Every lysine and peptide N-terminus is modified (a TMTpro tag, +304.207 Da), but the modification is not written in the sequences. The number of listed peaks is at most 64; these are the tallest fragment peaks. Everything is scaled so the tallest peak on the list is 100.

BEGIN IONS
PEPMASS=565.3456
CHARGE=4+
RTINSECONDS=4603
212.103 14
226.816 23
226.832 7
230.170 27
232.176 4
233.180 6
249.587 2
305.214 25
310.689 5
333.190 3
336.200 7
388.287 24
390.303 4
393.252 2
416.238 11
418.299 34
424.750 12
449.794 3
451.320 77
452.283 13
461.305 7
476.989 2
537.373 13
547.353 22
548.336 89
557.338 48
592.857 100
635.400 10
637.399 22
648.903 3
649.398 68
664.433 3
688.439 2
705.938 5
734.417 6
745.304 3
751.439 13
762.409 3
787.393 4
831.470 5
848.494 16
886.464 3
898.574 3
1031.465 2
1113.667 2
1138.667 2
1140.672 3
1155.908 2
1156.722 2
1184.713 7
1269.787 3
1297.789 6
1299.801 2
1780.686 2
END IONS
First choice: RVQPINTALIPNWK (confident)
Modified residues: only the fixed ones
Calculated monoisotopic mass: 2257.3556 Da
Error: -1.0 ppm
Share of listed intensity explained: 69%
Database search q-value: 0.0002
Measured neutral mass: 2257.353 Da
Order taken from the database: R1-Q3, N6-T7
Annotation:
212.103: internal-PN
305.214: cleaved tag
310.689: y2-NH3^2
393.252: b4^2
416.238: y4-NH3^2
424.750: y4^2
449.794: b5^2
451.320: y1
548.336: b7-H2O^2
557.338: b7^2
592.857: b8^2
637.399: y2
649.398: b9^2
688.439: b3
705.938: b10^2
734.417: y3-NH3
751.439: y3
831.470: y4-NH3
848.494: y4
898.574: b5
1113.667: b7
1184.713: b8
1269.787: a9
1297.789: b9

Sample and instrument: The digestion used trypsin. Which instrument? Orbitrap Fusion Lumos.